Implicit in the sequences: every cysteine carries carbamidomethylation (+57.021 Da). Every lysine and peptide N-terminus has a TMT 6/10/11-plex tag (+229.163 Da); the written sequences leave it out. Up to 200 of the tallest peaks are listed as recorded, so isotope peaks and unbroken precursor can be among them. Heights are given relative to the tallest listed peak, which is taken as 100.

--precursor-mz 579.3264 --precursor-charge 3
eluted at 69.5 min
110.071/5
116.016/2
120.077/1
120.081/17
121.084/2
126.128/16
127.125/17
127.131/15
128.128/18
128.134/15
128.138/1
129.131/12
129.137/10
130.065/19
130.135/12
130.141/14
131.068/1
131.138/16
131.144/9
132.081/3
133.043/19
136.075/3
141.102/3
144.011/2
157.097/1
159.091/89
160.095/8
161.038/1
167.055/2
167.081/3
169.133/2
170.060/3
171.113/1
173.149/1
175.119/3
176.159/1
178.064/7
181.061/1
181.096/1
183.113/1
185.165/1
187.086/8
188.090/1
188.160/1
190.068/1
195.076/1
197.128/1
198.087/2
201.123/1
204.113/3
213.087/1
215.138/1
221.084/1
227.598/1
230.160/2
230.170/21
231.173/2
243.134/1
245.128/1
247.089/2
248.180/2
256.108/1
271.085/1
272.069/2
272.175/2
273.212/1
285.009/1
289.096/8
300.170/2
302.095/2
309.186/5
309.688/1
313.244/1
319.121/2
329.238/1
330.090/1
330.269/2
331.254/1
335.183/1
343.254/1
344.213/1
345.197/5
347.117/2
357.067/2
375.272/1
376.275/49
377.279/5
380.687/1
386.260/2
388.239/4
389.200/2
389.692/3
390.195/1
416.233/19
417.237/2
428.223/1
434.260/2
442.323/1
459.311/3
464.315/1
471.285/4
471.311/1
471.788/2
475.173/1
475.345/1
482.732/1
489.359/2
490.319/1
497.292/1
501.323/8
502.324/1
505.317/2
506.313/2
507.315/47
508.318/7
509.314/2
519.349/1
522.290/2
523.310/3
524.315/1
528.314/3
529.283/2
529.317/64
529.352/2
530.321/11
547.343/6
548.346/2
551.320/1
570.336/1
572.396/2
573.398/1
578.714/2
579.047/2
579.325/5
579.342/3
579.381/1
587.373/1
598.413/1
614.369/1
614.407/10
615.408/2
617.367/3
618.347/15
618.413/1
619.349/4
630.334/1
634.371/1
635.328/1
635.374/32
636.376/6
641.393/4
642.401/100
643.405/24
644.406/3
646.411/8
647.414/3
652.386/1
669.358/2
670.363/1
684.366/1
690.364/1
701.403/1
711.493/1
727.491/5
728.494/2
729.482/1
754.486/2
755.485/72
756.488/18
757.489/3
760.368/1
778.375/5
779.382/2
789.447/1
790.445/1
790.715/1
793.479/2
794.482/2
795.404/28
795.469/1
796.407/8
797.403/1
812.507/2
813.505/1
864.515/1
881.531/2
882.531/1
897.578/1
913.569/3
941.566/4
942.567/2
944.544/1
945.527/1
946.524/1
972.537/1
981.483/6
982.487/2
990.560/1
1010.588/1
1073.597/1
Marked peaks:
b4 642.401
immonium W 159.091
b5 755.485
b3 529.317
y1 376.275
y2 507.315
y3 635.374
y4 795.404
b4+i 643.405
cleaved tag 230.170
immonium C(cam) 133.043
b2 416.233
b5+i 756.488
tag reporter 128.128
tag reporter 127.125
tag reporter 131.138
tag reporter 126.128
tag reporter 127.131
tag reporter 128.134
y3-NH3 618.347
tag reporter 130.141
tag reporter 130.135
tag reporter 129.131
b3+i 530.321
tag reporter 129.137
a4 614.407
tag reporter 131.144
y4+i 796.407
immonium W+i 160.095
int CQ 289.096
a3 501.323
y2+i 508.318
y3+i 636.376
y5 981.483
y4-NH3 778.375
a5 727.491
y1+i 377.279
precursor³⁺ 579.325
b1 345.197
b6 941.566
y3-NH3+i 619.349
a2 388.239
y3-H2O 617.367
b4+2i 644.406
b5+2i 757.489
y4-NH3²⁺ 389.692
a6 913.569
int WC 347.117
int WC-CO 319.121
y5+i 982.487
int LW-CO 272.175
a5+i 728.494
a4+i 615.408
int LW 300.170
b2+i 417.237
cleaved tag+i 231.173
b6+i 942.567
y4-NH3+i 779.382
y5-NH3²⁺ 482.732
tag reporter 128.138
y4-NH3²⁺+i 390.195
a3+i 502.324
int WCQ 475.173
Ranking:
- DALLLWCQMK	0.99
Mods: only the fixed ones
Precursor error: +0.4 ppm
Share of listed intensity explained: 77%
Bond coverage: 9 of 9
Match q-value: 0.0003

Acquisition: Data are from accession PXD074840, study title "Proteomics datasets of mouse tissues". Species of origin: Mus musculus. Protease for the digest: trypsin. Note that the data were acquired on Orbitrap Exploris 240 with HCD fragmentation.